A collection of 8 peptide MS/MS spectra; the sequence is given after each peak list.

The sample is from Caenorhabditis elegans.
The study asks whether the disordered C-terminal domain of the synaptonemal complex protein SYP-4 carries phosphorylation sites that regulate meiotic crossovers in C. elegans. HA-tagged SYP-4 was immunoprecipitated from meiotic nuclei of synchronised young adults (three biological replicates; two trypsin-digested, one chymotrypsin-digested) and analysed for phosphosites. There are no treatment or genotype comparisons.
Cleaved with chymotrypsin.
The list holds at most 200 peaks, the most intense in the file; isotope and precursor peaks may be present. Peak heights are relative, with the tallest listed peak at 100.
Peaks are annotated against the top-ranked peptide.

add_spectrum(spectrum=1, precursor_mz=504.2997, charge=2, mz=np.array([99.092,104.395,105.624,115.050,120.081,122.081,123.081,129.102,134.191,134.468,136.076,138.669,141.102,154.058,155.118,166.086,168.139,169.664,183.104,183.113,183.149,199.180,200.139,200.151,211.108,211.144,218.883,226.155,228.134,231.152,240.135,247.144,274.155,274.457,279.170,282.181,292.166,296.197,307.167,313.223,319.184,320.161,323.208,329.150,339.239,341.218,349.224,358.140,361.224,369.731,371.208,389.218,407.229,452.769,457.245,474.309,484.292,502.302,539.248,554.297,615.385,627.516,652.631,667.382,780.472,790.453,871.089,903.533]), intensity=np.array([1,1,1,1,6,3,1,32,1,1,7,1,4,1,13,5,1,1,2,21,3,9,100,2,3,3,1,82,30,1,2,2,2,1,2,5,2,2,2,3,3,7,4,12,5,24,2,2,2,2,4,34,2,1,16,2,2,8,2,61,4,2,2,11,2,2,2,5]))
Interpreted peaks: Imm-F 120.081 | Imm-Y 136.076 | y1+ 166.086 | internal IP-CO 183.149 | a2+ 200.139 | b2-NH3+ 211.108 | internal IP 211.144 | internal PK 226.155 | b2+ 228.134 | internal KY 292.166 | a3+ 313.223 | b3-H2O+ 323.208 | y2+ 329.150 | internal IPK 339.239 | b3+ 341.218 | internal PKY 389.218 | y3+ 457.245 | internal IPKY 502.302 | y4+ 554.297 | y5+ 667.382 | y6+ 780.472
Possible identities:
* NLLIPKYF - 99%

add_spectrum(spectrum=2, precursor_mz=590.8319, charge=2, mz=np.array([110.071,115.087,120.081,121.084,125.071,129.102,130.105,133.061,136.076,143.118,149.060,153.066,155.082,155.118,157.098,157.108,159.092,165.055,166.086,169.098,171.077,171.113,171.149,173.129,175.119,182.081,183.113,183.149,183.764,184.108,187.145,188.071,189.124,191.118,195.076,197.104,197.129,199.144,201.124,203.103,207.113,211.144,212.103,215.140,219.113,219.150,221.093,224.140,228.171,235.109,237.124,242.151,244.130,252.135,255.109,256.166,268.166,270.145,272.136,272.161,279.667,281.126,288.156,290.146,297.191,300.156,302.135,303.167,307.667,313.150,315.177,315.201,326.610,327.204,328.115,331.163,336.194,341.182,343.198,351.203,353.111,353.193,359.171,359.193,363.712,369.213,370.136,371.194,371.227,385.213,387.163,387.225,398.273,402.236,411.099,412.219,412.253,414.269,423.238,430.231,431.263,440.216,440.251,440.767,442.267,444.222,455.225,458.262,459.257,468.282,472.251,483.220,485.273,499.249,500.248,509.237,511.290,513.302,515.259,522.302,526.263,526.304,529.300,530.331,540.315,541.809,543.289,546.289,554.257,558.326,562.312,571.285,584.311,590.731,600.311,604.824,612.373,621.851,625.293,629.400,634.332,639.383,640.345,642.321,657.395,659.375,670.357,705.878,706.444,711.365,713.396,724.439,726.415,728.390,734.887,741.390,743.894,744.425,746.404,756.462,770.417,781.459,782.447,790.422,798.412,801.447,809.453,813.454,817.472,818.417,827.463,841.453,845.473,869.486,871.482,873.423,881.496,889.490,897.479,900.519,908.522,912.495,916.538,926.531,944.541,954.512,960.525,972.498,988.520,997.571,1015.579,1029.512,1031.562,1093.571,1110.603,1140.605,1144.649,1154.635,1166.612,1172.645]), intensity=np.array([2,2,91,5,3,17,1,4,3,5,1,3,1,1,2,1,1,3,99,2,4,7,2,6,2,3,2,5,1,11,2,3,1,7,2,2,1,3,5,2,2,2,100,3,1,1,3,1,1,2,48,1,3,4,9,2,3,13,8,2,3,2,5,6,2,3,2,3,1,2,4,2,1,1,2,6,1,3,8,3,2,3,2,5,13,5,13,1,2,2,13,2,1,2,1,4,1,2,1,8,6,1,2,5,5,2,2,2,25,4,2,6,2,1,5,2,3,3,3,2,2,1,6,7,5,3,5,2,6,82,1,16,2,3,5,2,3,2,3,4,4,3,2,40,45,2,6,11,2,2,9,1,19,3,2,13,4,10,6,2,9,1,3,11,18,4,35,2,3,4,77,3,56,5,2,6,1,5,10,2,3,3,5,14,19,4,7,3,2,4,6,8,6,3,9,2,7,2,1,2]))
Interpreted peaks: Imm-F 120.081 | Imm-F iso1 121.084 | internal GV-CO 129.102 | internal GV-CO iso1 130.105 | internal VA-CO 143.118 | internal GV 157.098 | y1+ 166.086 | internal VA 171.113 | internal VV-CO 171.149 | internal TV-CO 173.129 | internal TV-H2O 183.113 | internal VV 199.144 | internal TV 201.124 | y2-H2O+ 219.113 | y2+ 237.124 | internal SGV 244.130 | internal GVV 256.166 | internal VST-H2O 270.145 | internal TVA 272.161 | b6++ 279.667 | internal VST 288.156 | b3+ 303.167 | internal SSGV 331.163 | y3+ 336.194 | internal SGVV 343.198 | internal STVA 359.193 | b8-H2O++ 363.712 | internal VVST 387.225 | b9++ 423.238 | a5+ 431.263 | b5+ 459.257 | a6+ 530.331 | b6-H2O+ 540.315 | b6+ 558.326 | a7+ 629.400 | b7-H2O+ 639.383 | b7+ 657.395 | b8-H2O+ 726.415 | b8+ 744.425 | b9-H2O+ 827.463 | b9+ 845.473 | b10-H2O+ 926.531 | b10+ 944.541 | b11-H2O+ 997.571 | b11+ 1015.579
Possible identities:
* KSSGVVVSTVAF - 99%

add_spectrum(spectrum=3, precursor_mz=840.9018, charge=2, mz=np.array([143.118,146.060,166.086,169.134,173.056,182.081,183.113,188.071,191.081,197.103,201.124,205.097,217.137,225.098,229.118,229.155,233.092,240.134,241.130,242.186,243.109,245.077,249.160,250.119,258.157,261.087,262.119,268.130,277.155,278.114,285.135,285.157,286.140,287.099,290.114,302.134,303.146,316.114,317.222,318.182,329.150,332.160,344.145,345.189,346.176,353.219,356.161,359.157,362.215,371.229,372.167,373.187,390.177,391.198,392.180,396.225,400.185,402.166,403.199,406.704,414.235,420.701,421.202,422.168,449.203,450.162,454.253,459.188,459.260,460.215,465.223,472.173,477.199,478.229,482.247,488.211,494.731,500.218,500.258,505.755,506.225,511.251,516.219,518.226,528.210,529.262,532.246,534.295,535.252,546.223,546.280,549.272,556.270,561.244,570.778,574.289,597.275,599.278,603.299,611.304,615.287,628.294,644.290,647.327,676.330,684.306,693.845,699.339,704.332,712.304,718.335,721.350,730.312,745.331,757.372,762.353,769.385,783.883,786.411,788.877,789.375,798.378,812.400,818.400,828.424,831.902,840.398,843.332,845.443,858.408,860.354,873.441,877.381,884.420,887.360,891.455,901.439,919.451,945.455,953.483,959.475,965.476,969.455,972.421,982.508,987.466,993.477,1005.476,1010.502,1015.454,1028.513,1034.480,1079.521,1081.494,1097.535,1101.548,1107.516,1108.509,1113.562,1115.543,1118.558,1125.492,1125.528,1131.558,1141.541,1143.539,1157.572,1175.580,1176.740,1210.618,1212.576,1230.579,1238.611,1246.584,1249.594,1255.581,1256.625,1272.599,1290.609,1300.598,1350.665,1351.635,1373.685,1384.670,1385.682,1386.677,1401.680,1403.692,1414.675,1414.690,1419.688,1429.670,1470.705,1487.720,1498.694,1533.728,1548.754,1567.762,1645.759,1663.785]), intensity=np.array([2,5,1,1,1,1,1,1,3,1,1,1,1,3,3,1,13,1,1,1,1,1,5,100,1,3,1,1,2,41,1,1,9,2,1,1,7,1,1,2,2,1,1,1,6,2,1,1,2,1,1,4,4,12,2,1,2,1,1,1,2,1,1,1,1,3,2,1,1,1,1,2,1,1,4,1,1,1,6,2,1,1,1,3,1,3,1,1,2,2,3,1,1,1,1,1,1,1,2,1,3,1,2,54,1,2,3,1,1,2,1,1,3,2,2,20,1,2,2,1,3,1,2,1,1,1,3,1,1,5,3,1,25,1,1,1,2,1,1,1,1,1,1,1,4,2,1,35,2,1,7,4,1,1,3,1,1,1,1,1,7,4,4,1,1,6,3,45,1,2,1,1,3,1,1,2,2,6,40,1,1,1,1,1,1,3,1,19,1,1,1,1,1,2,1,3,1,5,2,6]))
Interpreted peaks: y1+ 166.086 | internal DG 173.056 | internal SH-CO 197.103 | internal ID-CO 201.124 | internal SH 225.098 | internal ID 229.118 | internal LK 242.186 | internal YI-CO 249.160 | a2+ 250.119 | internal TR 258.157 | b2-NH3+ 261.087 | internal YI 277.155 | b2+ 278.114 | y2-H2O+ 285.135 | internal IDG 286.140 | y2+ 303.146 | internal TRS 345.189 | internal KDD 359.157 | y3-H2O+ 372.167 | b3-H2O+ 373.187 | y3+ 390.177 | b3+ 391.198 | internal YID 392.180 | internal DGLK 414.235 | internal YIDG 449.203 | internal DTRS 460.215 | a4+ 478.229 | internal TRSH 482.247 | b4-H2O+ 488.211 | y8-NH3++ 494.731 | b4+ 506.225 | b5-NH3+ 546.223 | y4+ 546.280 | y5+ 647.327 | b6+ 676.330 | y6-NH3+ 745.331 | y6+ 762.353 | y13++ 783.883 | b7-H2O+ 786.411 | prec-H2O++ 831.902 | y7-NH3+ 860.354 | y7+ 877.381 | a8+ 891.455 | b8-H2O+ 901.439 | b8+ 919.451 | y8-H2O+ 987.466 | y8+ 1005.476 | b9+ 1034.480 | y9+ 1118.558 | y10-H2O+ 1157.572 | y10+ 1175.580 | y11-H2O+ 1272.599 | y11+ 1290.609 | y12-H2O+ 1385.682 | y12-NH3+ 1386.677 | y12+ 1403.692 | b13-NH3+ 1498.694 | y13-H2O+ 1548.754
Possible identities:
* NYIDGLKDDTRSHF - 99%

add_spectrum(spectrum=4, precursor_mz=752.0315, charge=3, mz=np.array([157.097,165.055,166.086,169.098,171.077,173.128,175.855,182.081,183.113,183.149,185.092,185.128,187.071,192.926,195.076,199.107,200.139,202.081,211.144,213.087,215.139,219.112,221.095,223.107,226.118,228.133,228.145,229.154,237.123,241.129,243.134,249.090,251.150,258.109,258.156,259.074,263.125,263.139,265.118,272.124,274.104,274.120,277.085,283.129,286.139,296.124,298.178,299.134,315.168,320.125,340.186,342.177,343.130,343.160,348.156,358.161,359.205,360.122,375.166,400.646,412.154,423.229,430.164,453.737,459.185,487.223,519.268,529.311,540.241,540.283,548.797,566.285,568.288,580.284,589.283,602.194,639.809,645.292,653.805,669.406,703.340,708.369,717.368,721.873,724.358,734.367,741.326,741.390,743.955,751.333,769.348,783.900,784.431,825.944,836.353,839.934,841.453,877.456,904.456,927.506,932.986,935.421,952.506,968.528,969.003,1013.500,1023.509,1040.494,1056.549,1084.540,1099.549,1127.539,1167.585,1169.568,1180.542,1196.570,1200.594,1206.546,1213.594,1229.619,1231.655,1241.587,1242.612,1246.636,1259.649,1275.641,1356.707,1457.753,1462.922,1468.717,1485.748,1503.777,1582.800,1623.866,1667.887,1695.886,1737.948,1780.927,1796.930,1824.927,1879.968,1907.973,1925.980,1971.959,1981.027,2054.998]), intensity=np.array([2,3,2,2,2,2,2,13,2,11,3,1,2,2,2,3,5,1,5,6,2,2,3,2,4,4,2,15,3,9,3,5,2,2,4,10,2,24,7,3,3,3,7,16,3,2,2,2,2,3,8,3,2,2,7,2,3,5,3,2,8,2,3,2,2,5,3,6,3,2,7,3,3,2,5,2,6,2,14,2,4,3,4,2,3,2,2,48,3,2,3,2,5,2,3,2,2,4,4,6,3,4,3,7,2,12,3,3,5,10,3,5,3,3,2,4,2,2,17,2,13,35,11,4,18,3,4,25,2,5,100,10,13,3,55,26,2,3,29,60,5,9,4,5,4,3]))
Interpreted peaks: internal AP 169.098 | y1+ 182.081 | internal PI-CO 183.149 | internal PD-CO 185.092 | internal DA 187.071 | internal PI 211.144 | internal PD 213.087 | internal IE-CO 215.139 | internal M[Oxidation]T-CO 221.095 | internal AR 228.145 | b2-NH3+ 241.129 | internal IE 243.134 | internal M[Oxidation]T 249.090 | b2+ 258.156 | internal EM[Oxidation]-H2O 259.074 | y2-H2O+ 265.118 | internal EM[Oxidation] 277.085 | y2+ 283.129 | internal EPI 340.186 | b3-NH3+ 342.177 | b3+ 359.205 | y3-H2O+ 412.154 | y3+ 430.164 | internal YPEP 487.223 | internal ARQY 519.268 | b5+ 529.311 | b10-NH3++ 540.283 | b10++ 548.797 | internal PEPIE 566.285 | internal PDARQ 568.288 | b7-NH3+ 724.358 | b13-H2O++ 734.367 | b7+ 741.390 | y6+ 769.348 | b15-NH3++ 839.934 | b16-NH3++ 904.456 | b9+ 968.528 | prec++ 1127.539 | a11+ 1231.655 | b11+ 1259.649 | b12+ 1356.707 | a13+ 1457.753 | b13-NH3+ 1468.717 | b13+ 1485.748 | b14+ 1582.800 | a15+ 1667.887 | b15+ 1695.886 | a16+ 1796.930 | b16+ 1824.927 | b17-CH4SO+ 1907.973 | b17+ 1971.959 | b18-H2O+ 2054.998
Possible identities:
* TRTVAPDARQYPEPIEM[Oxidation]TY - 99%

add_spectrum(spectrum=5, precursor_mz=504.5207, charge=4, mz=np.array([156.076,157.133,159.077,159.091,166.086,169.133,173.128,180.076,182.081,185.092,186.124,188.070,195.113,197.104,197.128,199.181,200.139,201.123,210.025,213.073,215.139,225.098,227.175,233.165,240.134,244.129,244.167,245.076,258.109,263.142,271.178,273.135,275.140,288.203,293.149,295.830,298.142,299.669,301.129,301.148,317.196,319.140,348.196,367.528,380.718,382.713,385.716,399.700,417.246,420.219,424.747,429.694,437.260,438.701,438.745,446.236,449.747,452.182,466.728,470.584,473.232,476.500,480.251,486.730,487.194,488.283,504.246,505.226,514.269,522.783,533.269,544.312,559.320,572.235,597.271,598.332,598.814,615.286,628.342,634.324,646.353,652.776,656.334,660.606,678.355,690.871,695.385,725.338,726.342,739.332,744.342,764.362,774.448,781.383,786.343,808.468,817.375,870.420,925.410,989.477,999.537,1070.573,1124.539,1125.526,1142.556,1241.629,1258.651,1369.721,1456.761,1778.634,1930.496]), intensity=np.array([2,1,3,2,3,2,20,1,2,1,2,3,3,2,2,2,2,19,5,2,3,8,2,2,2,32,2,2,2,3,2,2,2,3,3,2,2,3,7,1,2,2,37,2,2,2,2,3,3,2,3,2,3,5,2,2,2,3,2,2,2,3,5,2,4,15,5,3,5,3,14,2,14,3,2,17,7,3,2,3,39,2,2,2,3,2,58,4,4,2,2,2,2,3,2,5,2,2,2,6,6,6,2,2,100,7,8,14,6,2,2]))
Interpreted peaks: internal SA 159.077 | a2+ 173.128 | b2+ 201.123 | internal ED 245.076 | internal EQ 258.109 | y2-NH3+ 271.178 | y2+ 288.203 | b7++ 385.716 | y3+ 417.246 | y8++ 437.260 | b8++ 449.747 | y4+ 488.283 | b9++ 514.269 | y5+ 559.320 | y6-H2O+ 628.342 | y6+ 646.353 | y7+ 774.448 | b10-H2O+ 1124.539 | b10-NH3+ 1125.526 | b10+ 1142.556 | b11+ 1241.629 | b12+ 1369.721 | b13+ 1456.761
Possible identities:
* SLRAGREQEDVKSAAERL - 99%

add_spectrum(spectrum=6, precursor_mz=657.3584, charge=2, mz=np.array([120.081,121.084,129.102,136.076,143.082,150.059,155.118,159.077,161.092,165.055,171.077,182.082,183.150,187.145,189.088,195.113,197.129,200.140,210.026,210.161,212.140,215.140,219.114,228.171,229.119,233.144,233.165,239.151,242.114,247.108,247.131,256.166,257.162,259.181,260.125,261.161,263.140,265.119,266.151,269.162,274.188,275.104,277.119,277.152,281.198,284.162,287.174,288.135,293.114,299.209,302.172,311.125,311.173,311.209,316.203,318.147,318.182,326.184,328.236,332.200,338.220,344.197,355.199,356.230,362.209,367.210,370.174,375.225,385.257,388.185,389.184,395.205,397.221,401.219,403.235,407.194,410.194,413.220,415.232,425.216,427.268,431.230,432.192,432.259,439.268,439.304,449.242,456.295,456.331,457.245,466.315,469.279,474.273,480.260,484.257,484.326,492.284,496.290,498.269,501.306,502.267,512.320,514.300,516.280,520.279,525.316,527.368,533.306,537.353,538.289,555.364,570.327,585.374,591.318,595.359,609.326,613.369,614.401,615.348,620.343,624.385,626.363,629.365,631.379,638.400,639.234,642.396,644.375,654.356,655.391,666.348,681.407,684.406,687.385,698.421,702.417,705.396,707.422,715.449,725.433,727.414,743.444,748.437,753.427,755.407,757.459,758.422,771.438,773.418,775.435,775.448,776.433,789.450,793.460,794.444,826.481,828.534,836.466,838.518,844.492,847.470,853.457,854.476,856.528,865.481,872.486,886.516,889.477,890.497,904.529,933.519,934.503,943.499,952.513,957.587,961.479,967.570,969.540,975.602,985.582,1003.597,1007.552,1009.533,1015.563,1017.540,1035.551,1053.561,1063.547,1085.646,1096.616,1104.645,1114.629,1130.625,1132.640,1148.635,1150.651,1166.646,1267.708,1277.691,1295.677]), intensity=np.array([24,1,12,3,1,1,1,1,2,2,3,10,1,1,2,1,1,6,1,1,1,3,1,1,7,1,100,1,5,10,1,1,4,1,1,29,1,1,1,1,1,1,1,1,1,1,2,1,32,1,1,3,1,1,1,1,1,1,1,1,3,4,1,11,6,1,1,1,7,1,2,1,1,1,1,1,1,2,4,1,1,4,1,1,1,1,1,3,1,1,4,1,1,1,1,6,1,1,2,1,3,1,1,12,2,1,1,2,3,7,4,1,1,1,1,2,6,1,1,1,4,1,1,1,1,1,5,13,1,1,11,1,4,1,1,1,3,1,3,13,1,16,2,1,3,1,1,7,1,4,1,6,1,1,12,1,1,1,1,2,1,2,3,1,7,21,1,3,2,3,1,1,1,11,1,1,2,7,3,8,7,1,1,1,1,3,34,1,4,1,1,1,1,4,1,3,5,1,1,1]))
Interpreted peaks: Imm-F 120.081 | Imm-F iso1 121.084 | Imm-Y 136.076 | internal SA 159.077 | internal TS-CO 161.092 | internal TS-H2O 171.077 | y1+ 182.082 | internal IT-CO 187.145 | internal TS 189.088 | internal IT-H2O 197.129 | internal AK 200.140 | internal IT 215.140 | internal KV 228.171 | internal VE 229.119 | a2+ 233.165 | internal TSA-H2O 242.114 | internal AKG 257.162 | internal TSA 260.125 | b2+ 261.161 | internal SAK-H2O 269.162 | internal ITS-H2O 284.162 | internal SAK 287.174 | y2-H2O+ 293.114 | internal AKV 299.209 | internal ITS 302.172 | y2+ 311.125 | b3-H2O+ 344.197 | internal GAKV 356.230 | b3+ 362.209 | internal KGAK 385.257 | y3+ 410.194 | b4-H2O+ 431.230 | b4+ 449.242 | a5+ 492.284 | b5-H2O+ 502.267 | b5+ 520.279 | y4+ 538.289 | y5-H2O+ 591.318 | y5+ 609.326 | y6+ 666.348 | b7-H2O+ 687.385 | b7+ 705.396 | a8+ 748.437 | b8-H2O+ 758.422 | b8+ 776.433 | y7+ 794.444 | y8-H2O+ 847.470 | y8+ 865.481 | b9-H2O+ 886.516 | b9+ 904.529 | y9-H2O+ 934.503 | y9+ 952.513 | a10+ 975.602 | b10-H2O+ 985.582 | b10+ 1003.597 | y10-H2O+ 1035.551 | y10+ 1053.561 | a11+ 1104.645 | b11-H2O+ 1114.629 | b11+ 1132.640 | y11-H2O+ 1148.635 | y11+ 1166.646
Possible identities:
* FITSAKGAKVEY - 99%

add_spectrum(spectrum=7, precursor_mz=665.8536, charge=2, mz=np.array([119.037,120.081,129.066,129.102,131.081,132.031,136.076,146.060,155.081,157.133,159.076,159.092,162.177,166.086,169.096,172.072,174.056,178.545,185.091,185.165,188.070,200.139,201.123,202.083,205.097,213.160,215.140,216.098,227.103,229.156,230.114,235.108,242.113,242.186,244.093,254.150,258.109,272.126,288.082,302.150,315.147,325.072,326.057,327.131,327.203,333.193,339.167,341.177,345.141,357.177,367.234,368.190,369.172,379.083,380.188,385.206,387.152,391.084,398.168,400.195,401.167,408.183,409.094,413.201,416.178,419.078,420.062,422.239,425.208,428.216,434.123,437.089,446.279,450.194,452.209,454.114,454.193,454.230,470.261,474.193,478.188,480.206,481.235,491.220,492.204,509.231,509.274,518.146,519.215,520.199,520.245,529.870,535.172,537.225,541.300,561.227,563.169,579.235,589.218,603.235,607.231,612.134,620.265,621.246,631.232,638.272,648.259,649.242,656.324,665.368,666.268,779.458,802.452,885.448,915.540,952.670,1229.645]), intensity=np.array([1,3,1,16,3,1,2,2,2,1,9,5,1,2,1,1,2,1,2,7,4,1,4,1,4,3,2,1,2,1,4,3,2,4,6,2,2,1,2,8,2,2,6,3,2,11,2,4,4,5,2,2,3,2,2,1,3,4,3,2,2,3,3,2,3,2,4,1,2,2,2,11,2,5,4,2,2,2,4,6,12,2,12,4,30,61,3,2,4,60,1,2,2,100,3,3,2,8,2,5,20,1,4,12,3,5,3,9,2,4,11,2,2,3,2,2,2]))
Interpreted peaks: a2+ 131.081 | b2+ 159.076 | Imm-W 159.092 | y1+ 205.097 | b3+ 230.114 | b4-H2O+ 327.131 | y2+ 333.193 | b4+ 345.141 | b5-H2O+ 398.168 | b5+ 416.178 | y3+ 446.279 | y6+ 802.452 | y7+ 915.540 | y11+ 1229.645
Possible identities:
* TGADAIENIIKW - 90%

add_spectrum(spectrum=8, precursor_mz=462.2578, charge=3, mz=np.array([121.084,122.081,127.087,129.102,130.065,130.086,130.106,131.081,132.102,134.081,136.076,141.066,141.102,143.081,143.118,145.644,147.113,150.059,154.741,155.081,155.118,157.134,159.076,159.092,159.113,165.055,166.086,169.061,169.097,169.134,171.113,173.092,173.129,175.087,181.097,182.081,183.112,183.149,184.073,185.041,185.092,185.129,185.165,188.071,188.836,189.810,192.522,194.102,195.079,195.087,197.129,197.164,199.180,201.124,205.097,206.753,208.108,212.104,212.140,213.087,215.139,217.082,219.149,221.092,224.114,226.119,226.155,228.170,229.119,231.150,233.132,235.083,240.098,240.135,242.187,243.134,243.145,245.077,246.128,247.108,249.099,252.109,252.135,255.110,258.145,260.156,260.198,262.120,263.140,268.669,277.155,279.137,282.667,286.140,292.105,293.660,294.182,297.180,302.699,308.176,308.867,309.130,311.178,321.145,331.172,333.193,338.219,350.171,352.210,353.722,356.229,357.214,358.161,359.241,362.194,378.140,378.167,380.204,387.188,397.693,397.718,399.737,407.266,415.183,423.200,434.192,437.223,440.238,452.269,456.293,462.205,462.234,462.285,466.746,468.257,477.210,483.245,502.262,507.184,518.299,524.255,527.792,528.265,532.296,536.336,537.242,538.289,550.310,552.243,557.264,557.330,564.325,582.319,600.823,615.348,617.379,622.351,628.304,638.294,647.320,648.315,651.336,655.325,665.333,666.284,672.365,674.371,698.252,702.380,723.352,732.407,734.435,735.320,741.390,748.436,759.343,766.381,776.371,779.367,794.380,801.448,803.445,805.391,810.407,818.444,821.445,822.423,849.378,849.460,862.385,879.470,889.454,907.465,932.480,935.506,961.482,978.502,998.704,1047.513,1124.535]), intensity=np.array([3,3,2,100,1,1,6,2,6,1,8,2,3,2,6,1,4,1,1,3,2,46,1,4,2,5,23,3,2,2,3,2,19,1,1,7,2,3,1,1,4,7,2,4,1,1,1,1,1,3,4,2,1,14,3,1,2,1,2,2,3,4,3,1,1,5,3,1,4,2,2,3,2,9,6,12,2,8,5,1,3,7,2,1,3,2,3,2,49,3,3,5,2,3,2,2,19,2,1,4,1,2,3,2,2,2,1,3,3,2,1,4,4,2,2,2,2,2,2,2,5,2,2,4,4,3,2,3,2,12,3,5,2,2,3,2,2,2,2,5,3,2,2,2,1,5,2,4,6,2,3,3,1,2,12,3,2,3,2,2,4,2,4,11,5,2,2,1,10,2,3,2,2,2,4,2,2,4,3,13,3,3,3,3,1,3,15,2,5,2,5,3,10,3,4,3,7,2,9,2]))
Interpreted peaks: a2+ 157.134 | y1+ 166.086 | b2+ 185.129 | y2-NH3+ 277.155 | b5++ 282.667 | y2+ 294.182 | b6++ 311.178 | y3+ 407.266 | y4-H2O+ 518.299 | y9-NH3++ 528.265 | b5+ 564.325 | y10++ 600.823 | y5+ 651.336 | b7+ 734.435 | y7+ 821.445 | b8+ 849.460 | b9-NH3+ 961.482 | b9+ 978.502
Possible identities:
* AIKNHGLDEIKF - 99%